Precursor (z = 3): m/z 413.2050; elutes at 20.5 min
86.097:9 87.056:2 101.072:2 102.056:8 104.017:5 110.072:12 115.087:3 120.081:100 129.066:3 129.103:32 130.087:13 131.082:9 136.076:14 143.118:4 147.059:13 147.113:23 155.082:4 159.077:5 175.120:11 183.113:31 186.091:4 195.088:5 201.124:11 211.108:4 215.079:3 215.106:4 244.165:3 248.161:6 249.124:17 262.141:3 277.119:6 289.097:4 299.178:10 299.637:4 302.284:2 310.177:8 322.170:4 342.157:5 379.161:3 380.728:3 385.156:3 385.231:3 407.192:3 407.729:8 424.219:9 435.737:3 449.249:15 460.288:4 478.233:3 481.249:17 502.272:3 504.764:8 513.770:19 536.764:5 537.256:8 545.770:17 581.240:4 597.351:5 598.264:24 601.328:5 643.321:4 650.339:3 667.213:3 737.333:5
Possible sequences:
1. FEM[Oxidation]GRPAANTK, probability 0.99
Modifications: oxidation on M3 | Elemental formula: C52H84N16O17S | Calculated monoisotopic mass: 1236.5921 Da | Share of listed intensity explained: 51% | Backbone bonds with an ion: 6 of 10 | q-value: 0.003 | Protein match: 40S ribosomal protein S8 (Esi_0108_0022, D7FHG3) | Residues: 27-37 | Organism: Ectocarpus siliculosus | Measured neutral mass: 1236.593 Da | Residues whose order the peaks leave open: G4-R5, P6-N9
Assigned peaks:
- 87.056: Imm-N
- 102.056: Imm-E
- 120.081: Imm-F
- 129.103: y(1)-H2O
- 130.087: y(1)-NH3
- 147.113: y(1)
- 248.161: y(2)
- 249.124: a(2)
- 277.119: b(2)
- 407.729: y(8)++
- 449.249: y(9)-CH4SO++
- 481.249: y(9)++
- 513.770: y(10)-CH4SO++
- 536.764: y(10)-H2O++
- 537.256: y(10)-NH3++
- 545.770: y(10)++
- 601.328: y(6)

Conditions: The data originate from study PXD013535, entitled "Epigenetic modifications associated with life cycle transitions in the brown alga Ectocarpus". The sample is from Ectocarpus siliculosus. Sample conditions: strain: Ec32; material: histones from isolated nuclei; extract: acid-extracted histones, SDS-PAGE gel band, protease digest. The protease here was trypsin. The mass spectrometer used was Q Exactive HF-X, with HCD as the fragmentation method.